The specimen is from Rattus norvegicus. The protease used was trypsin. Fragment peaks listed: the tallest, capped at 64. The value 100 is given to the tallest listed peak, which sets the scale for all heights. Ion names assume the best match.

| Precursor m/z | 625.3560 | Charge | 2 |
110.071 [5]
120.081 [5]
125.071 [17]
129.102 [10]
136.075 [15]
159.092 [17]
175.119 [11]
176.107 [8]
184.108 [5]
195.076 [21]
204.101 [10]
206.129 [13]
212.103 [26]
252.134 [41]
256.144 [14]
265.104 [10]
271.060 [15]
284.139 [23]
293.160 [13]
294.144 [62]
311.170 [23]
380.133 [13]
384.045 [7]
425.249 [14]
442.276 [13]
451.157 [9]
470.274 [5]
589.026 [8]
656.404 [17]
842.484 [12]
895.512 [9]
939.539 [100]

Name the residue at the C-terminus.
R, that is, arginine.

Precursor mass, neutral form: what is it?
Mass (neutral) 1248.697 Da, computed as (m/z − 1.00728) × 2.

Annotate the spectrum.
| m/z | ion |
|---|---|
| 175.119 | y1 +R |
| 442.276 | y4 +PGL |
| 656.404 | y6 +IT |
| 842.484 | y7 +W |
| 939.539 | y8 +P |
| 470.274 | y8^2 |
| 212.103 | b2 +NP |
| 311.170 | b3 +V |
| 425.249 | y4-NH3 |
| 195.076 | b2-NH3 |
| 293.160 | b3-H2O |
| 294.144 | b3-NH3 |
| 184.108 | a2 |
| 256.144 | int PW-CO |
| 284.139 | int PW |
| 159.092 | imm(W) |

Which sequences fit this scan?
#1 NPVPWITPGLR (secure)

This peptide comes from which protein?
Alpha-1-B glycoprotein like 1 (A1bgl1, F1LYQ4), residues 94 to 104.

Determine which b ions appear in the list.
b2 and b3.

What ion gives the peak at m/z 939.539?
m/z 939.539 is assigned as y8, that is, the last 8 residues (PWITPGLR), charge 1+.

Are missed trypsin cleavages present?
Zero.